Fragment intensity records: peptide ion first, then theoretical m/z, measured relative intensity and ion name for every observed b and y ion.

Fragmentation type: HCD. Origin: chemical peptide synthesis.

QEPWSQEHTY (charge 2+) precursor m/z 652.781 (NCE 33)
182.081 35 y1
258.108 47 b2
283.129 21 y2
355.161 6 b3
420.188 40 y3
524.230 85 y8^2
549.230 15 y4
628.273 19 b5
677.289 12 y5
764.321 74 y6
950.400 35 y7
1047.453 100 y8

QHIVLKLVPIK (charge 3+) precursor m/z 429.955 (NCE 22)
147.113 84 y1
266.125 5 b2
349.252 23 y6^2
357.250 100 y3
379.209 5 b3
405.794 18 y7^2
455.328 34 y8^2
456.318 50 y4
478.277 16 b4
511.870 73 y9^2
514.834 7 b9^2
569.402 73 y5
571.376 9 b10^2
580.400 30 y10^2
591.361 25 b5
697.497 25 y6
810.581 5 y7

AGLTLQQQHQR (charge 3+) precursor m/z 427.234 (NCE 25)
129.066 7 b2
175.119 6 y1
242.150 10 b3
303.178 12 y2
343.198 5 b4
348.680 2 y5^2
412.710 17 y6^2
440.236 13 y3
469.252 48 y7^2
519.776 100 y8^2
568.295 13 y4
576.318 22 y9^2
604.828 45 y10^2
696.354 20 y5
824.412 17 y6
937.496 3 y7
1038.544 2 y8

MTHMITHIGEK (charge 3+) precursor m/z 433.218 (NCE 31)
147.113 67 y1
167.092 9 y3^2
233.095 22 b2
276.155 10 y2
292.164 26 y5^2
333.177 100 y3
342.687 17 y6^2
370.154 62 b3
399.229 13 y7^2
426.696 20 b7^2
446.261 88 y4
464.750 31 y8^2
483.238 37 b8^2
501.195 20 b4
511.749 3 b9^2
533.279 94 y9^2
576.270 9 b10^2
583.320 37 y5
583.803 33 y10^2
614.279 17 b5
684.367 74 y6
715.327 11 b6
797.452 60 y7
852.385 4 b7
928.492 69 y8

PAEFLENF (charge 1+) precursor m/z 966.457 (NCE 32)
166.086 6 y1
169.097 34 b2
280.129 6 y2
298.140 100 b3
409.172 11 y3
445.208 85 b4
558.292 22 b5
687.335 13 b6
801.378 8 b7

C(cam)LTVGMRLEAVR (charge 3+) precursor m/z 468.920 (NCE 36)
175.119 45 y1
274.122 8 b2
345.224 14 y3
372.230 2 y6^2
375.170 5 b3
437.750 2 y7^2
466.261 47 y8^2
474.267 5 y4
515.795 30 y9^2
566.319 100 y10^2
587.351 14 y5
622.861 20 y11^2

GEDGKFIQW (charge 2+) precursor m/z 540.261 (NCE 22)
187.071 47 b2
205.097 100 y1
302.098 10 b3
333.156 24 y2
359.120 2 b4
374.187 2 b7^2
438.217 15 b8^2
446.240 2 y3
447.229 2 y7^2
487.215 6 b5
511.751 1 y8^2
593.308 2 y4
634.283 6 b6
721.403 2 y5
747.367 39 b7
778.425 10 y6
875.426 81 b8
893.452 41 y7

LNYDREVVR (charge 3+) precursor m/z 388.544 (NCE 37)
175.119 100 y1
228.134 5 b2
274.187 25 y2
329.703 65 y5^2
373.256 29 y3
387.217 19 y6^2
468.749 34 y7^2
502.298 36 y4
525.770 47 y8^2